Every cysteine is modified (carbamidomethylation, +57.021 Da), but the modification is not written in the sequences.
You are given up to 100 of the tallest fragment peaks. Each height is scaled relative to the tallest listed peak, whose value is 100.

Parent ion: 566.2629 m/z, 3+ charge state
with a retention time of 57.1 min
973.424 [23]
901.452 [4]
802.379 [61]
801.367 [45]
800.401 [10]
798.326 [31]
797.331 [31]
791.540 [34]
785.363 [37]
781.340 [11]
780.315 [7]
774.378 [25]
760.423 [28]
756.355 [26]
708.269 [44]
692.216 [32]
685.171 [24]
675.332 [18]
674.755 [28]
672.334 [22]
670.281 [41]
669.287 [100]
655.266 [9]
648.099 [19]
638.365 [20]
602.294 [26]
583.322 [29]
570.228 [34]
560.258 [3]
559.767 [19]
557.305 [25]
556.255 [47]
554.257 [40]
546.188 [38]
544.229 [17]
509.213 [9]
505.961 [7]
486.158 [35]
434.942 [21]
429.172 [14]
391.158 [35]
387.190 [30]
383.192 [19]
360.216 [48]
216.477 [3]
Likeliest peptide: KPSIMDEVQDFMEK
Confidence: 0.90
Modified residues: none
Formula: C73H117N17O25S2
Error: -10.6 ppm
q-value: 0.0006
Marked peaks:
554.26: y4
557.31: b5
560.26: p-H2O(3+)
669.29: y5
672.33: b6
780.32: y6-NH3
797.33: y6
801.37: b7

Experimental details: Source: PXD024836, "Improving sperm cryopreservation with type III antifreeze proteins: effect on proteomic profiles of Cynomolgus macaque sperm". Experimental condition: organism: Macaca fascicularis; material: sperm. Digestion enzyme: trypsin. Run on timsTOF Pro.